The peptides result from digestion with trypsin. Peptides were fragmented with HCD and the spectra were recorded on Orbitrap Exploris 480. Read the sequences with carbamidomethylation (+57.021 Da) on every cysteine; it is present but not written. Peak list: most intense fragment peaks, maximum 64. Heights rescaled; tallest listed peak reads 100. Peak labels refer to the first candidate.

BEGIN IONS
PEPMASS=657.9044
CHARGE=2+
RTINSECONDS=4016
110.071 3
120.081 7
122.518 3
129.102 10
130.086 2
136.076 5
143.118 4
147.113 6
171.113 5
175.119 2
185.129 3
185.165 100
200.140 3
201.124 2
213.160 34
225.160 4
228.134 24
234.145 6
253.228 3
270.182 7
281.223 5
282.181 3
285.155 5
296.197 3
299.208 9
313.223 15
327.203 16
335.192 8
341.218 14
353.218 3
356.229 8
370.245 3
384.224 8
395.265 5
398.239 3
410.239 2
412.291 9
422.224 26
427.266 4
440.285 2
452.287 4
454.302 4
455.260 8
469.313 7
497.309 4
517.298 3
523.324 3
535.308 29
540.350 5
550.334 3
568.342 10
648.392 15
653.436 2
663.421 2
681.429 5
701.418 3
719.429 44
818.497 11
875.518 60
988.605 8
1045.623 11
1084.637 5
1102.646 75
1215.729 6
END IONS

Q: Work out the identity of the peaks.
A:
147.113	y1 +K
234.145	y2 +S
335.192	y3 +T
422.224	y4 +S
535.308	y5 +L
648.392	y6 +I
719.429	y7 +A
818.497	y8 +V
875.518	y9 +G
988.605	y10 +L
1045.623	y11 +G
1102.646	y12 +G
1215.729	y13 +L
213.160	b2 +VL
270.182	b3 +G
327.203	b4 +G
440.285	b5 +L
497.309	b6 +G
129.102	y1-H2O
130.086	y1-NH3
517.298	y5-H2O
701.418	y7-H2O
1084.637	y12-H2O
185.165	a2
299.208	a4
412.291	a5
469.313	a6
143.118	internal LG-CO
171.113	internal LG
185.129	internal AI
201.124	internal LS
228.134	internal LGG
285.155	internal GGLG
341.218	internal LGGL

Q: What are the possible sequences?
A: VLGGLGVAILSTSK
Estimated probability: 99%

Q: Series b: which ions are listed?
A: b2, b3, b4, b5 and b6.